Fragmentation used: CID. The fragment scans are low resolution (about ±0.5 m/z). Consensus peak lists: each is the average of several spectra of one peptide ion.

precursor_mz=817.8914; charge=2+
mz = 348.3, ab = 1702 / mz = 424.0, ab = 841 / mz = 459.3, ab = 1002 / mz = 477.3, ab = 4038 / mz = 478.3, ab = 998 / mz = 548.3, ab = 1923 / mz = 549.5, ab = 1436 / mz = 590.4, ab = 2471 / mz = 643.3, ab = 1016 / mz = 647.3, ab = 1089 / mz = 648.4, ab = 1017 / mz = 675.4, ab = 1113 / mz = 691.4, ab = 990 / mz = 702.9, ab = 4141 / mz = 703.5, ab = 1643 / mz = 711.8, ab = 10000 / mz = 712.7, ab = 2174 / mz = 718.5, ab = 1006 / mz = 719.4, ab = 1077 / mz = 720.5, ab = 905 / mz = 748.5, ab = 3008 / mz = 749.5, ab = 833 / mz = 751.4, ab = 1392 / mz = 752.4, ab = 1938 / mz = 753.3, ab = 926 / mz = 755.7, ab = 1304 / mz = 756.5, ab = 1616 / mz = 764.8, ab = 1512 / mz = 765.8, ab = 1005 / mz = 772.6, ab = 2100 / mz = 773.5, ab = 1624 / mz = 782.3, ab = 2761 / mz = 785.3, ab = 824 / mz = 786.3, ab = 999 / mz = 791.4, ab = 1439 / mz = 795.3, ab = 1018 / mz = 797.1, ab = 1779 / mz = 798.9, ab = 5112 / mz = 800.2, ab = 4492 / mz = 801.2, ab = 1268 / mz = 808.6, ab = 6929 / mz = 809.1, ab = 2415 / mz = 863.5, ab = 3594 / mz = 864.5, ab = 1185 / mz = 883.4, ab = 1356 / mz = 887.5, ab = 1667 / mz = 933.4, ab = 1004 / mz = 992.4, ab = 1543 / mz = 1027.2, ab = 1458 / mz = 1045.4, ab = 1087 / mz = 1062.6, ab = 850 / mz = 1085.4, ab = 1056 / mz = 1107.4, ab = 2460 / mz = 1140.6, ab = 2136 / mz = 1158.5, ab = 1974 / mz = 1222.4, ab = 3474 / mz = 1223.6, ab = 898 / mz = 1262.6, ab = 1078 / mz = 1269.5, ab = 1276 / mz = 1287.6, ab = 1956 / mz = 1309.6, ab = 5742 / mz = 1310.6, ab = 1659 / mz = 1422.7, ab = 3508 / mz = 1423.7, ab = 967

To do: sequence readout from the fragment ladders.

Converting the precursor at m/z 817.8914 (2+) to neutral mass gives 1633.768 Da.

With water plus a proton (19.018) as the starting point, the y ladder from the C-terminus reads:
y(n) 348.3: +329.3 = a stretch that the mass alone does not identify
y(n) 477.3: +129.0 = E
y(n) 590.4: +113.1 = L/I
y(n) 691.4: +101.0 = T
y(n) 748.5: +57.1 = G
y(n) 863.5: +115.0 = D
y(n) 992.4: +128.9 = E
y(n) 1222.4: +230.0 = possibly D + D, or E + T, or M + V
y(n) 1309.6: +87.2 = S
y(n) 1422.7: +113.1 = L/I
From the last y ion up to MH+: 212.1 = possibly D + P, or L/I + V

Series: b; read from: N-terminus; start: a proton (1.007):
b(n) 643.3: +642.3 = a stretch that the mass alone does not identify
b(n) 887.5: +244.2 = possibly D + E, or F + P, or L/I + M, or M(+15.99) + P
b(n) 1045.4: +157.9 = possibly A + S, or G + T
b(n) 1158.5: +113.1 = L/I
b(n) 1287.6: +129.1 = E
Last b -> MH+ - H2O (whole peptide): 329.2 = a stretch that the mass alone does not identify

The steps fix [gap 212.1]LS[gap 230.0]EDGTLE[gap 329.3], where a mass stands for residues that they leave open. Mass does not tell L from I, so L stands for either.

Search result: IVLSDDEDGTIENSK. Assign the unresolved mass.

IV weighs 212.152, for the gap of 212.1.
DD weighs 230.054, for the gap of 230.0.
NSK weighs 329.170, for the gap of 329.3.
The peptide's calculated mass is 1633.768 Da.

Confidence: very high, 99%
Fragment ions:
348.3: y3
477.3: y4
590.4: y5
691.4: y6
748.5: y7
863.5: y8
992.4: y9
1222.4: y11
1309.6: y12
1422.7: y13
711.8: y13 2+
643.3: b6
887.5: b8
1045.4: b10
1158.5: b11
1287.6: b12
459.3: y4-H2O
702.9: y13-H2O 2+
1140.6: b11-H2O
808.6: parent-H2O 2+
478.3: y4 isotope
749.5: y7 isotope
864.5: y8 isotope
1223.6: y11 isotope
1310.6: y12 isotope
1423.7: y13 isotope